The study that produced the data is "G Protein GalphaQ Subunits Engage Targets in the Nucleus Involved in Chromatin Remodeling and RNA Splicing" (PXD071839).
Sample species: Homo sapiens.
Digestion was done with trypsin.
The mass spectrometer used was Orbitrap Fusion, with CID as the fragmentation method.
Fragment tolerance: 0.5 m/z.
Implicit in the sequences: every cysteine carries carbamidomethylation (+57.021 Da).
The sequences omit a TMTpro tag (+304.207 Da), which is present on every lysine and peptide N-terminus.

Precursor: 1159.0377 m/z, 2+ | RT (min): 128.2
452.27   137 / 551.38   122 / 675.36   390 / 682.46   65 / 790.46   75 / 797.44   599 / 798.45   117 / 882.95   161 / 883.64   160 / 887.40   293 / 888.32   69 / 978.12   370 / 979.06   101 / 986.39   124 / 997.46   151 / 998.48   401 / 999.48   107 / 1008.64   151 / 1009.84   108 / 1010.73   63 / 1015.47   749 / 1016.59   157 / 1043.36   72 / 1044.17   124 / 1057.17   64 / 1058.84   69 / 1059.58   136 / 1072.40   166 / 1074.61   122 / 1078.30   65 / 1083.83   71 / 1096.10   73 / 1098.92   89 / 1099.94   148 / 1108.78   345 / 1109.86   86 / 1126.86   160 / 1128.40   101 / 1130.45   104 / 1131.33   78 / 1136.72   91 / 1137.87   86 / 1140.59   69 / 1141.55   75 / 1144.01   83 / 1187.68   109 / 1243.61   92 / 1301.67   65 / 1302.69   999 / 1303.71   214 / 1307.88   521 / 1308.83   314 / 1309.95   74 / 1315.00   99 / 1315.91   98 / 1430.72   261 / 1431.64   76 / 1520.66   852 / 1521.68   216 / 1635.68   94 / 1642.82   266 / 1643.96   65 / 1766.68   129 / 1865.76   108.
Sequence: FVMDGGYLDQPDNCPER 99%
Modifications: only the fixed ones | Formula: C93[13C]7H150N24[15N]2O33S2 | Monoisotopic mass: 2316.0476 Da | Backbone bonds with an ion: 10 of 16 | Protein match: Insulin receptor (INSR, P06213) | Residues: 1248-1264 | Taxon: Homo sapiens | Measured neutral mass: 2316.061 Da | Order not fixed by the main ion series: G5-Y7, N13-R17
Ion assignments: 1302.69 = b9, 1520.66 = y13, 1015.47 = y8, 797.44 = b4, 675.36 = y5, 887.40 = y7, 1642.82 = b12, 1430.72 = b10, 1521.68 = y13 iso1, 1303.71 = b9 iso1, 1016.59 = y8 iso1, 997.46 = y8-H2O, 452.27 = b1, 1766.68 = y15, 551.38 = b2, 1074.61 = b7, 798.45 = b4 iso1, 1187.68 = b8, 1865.76 = y16, 1130.45 = y9, 1635.68 = y14, 1243.61 = y10, 1131.33 = y9 iso1, 1431.64 = b10 iso1, 790.46 = y6, 888.32 = y7 iso1, 1643.96 = b12 iso1, 682.46 = b3